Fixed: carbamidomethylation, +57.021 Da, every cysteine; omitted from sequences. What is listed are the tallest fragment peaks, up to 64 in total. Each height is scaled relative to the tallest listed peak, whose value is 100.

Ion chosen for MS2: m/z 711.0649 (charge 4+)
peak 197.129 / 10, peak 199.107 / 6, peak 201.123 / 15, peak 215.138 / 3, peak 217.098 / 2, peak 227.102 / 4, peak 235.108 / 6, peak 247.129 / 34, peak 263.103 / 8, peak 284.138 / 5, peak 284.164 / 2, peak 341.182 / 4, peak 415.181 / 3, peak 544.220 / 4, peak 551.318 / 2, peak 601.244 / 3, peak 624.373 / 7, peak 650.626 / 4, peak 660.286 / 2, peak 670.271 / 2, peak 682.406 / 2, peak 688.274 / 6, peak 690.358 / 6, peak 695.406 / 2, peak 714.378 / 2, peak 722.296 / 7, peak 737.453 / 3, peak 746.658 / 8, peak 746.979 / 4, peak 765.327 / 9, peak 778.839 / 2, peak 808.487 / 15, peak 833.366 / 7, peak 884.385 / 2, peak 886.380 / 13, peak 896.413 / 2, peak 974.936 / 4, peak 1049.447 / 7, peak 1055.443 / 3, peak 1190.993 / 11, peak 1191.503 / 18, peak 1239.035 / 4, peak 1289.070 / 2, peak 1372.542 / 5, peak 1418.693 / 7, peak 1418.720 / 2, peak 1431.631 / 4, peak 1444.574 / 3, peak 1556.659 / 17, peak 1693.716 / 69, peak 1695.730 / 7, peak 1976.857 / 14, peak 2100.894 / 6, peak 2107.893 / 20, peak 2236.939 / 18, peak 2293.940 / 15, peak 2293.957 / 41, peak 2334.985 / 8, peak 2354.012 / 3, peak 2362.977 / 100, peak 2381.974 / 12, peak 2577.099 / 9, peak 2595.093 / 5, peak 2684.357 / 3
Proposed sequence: FDSAGRHDYYCALHPWMEGSLTVE
Probability: 99%
Other contenders: nothing close
Modifications: only the fixed ones; Intensity explained: 74%; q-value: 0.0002; Order taken from the database: F1-D2, S3-D8, Y10-C11, P15-W16, L21-T22, V23-E24
Assigned peaks: y2 (247.129), b2 (263.103), b8 (886.380), b9 (1049.447), b11 (1372.542), b12++ (722.296), b13 (1556.659), b13++ (778.839), b14 (1693.716), b16 (1976.857), b17 (2107.893), b18 (2236.939), b19 (2293.957), b19+++ (765.327), b20++ (1190.993), b22 (2595.093), b20-H2O (2362.977), b21-NH3++ (1239.035), b22-H2O (2577.099), b22-H2O++ (1289.070), a2 (235.108), int LT-H2O (197.129), int SL (201.123), int LT (215.138), int PW (284.138), int PWM (415.181), int PWME (544.220), int PWMEG (601.244), int PWMEGS (688.274), b20++ 13C (1191.503)

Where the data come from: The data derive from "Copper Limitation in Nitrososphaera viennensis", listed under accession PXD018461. Sample source (organism): Nitrososphaera viennensis EN76. Sample conditions: strain: EN76; material: cells; treatment: copper limitation (TETA chelator); time: 13 days; extract: TRIzol protein extract. Cleavage enzyme: trypsin. Source instrument: Q Exactive Plus. Fragment m/z values are singly charged equivalents where a charge could be assigned, and as recorded otherwise.